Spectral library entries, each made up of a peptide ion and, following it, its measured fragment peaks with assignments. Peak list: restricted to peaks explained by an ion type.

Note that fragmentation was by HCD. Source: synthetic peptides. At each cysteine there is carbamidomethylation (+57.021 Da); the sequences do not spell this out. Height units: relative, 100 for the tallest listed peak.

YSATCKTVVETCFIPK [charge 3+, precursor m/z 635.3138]
{120.0809, 22} [immonium F]
{129.1023, 41} [y1-H2O]
{130.0860, 7} [y1-NH3]
{133.0430, 9} [immonium C(cam)]
{136.0757, 100} [immonium Y]
{147.1128, 20} [y1]
{201.1228, 9} [int. TV]
{223.1077, 39} [a2]
{226.1547, 11} [y2-H2O]
{229.1182, 7} [int. VE]
{233.0918, 17} [b2-H2O]
{244.1655, 87} [y2]
{251.1025, 24} [b2]
{262.0859, 6} [int. TC]
{289.1344, 10} [int. CK]
{304.1297, 8} [b3-H2O]
{357.2500, 8} [y3]
{397.6812, 5} [b7-H2O^2]
{409.1544, 8} [int. TCF]
{538.1983, 5} [int. ETCF]
{629.3124, 8} [precursor-H2O^3]
{664.3489, 10} [y5]
{741.3780, 10} [y12^2]
{748.3746, 8} [y6-NH3]
{765.3962, 26} [y6]
{791.9037, 11} [y13^2]
{794.3506, 9} [b7-H2O]
{812.3574, 12} [b7]
{818.4222, 13} [y14-H2O^2]
{827.4191, 29} [y14^2]
{861.9264, 12} [y15-H2O^2]
{870.9349, 37} [y15^2]
{876.4313, 8} [y7-H2O]
{893.4152, 8} [b8-H2O]
{894.4357, 36} [y7]
{911.4307, 17} [b8]
{993.5069, 30} [y8]
{1010.5024, 7} [b9]
{1092.5737, 8} [y9]
{1193.6234, 11} [y10]
Confidence: very high, 99%

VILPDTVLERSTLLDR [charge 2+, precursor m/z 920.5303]
{158.0920, 4} [y1-NH3]
{175.1187, 88} [y1]
{185.1646, 49} [a2]
{201.1238, 3} [int. TV]
{213.0869, 6} [int. PD]
{213.1595, 65} [b2]
{273.1198, 6} [y2-NH3]
{290.1468, 7} [y2]
{296.1245, 5} [int. PDT-H2O]
{314.1363, 11} [int. PDT]
{326.2443, 5} [b3]
{386.2018, 5} [y3-NH3]
{403.2323, 4} [y3]
{413.2042, 6} [int. PDTV]
{516.3168, 4} [y4]
{526.2902, 6} [int. PDTVL]
{601.3489, 3} [y10^2]
{639.3678, 4} [b6]
{642.8657, 6} [y11-H2O^2]
{651.8717, 100} [y11^2]
{686.3832, 7} [y6-H2O]
{704.3948, 15} [y6]
{748.9035, 4} [y13-H2O^2]
{749.3992, 15} [y13-NH3^2]
{757.9126, 39} [y13^2]
{805.9516, 6} [y14-NH3^2]
{814.4574, 22} [y14^2]
{843.4753, 7} [y7-NH3]
{911.5236, 22} [precursor-H2O^2]
{972.5098, 12} [y8-NH3]
{1085.5991, 16} [y9-NH3]
{1184.6666, 6} [y10-NH3]
{1285.7194, 7} [y11-NH3]
{1400.7449, 7} [y12-NH3]
{1496.8109, 5} [y13-H2O]
{1497.7924, 33} [y13-NH3]
{1610.8778, 4} [y14-NH3]
{1665.9445, 32} [b15]
Confidence: very high, 99%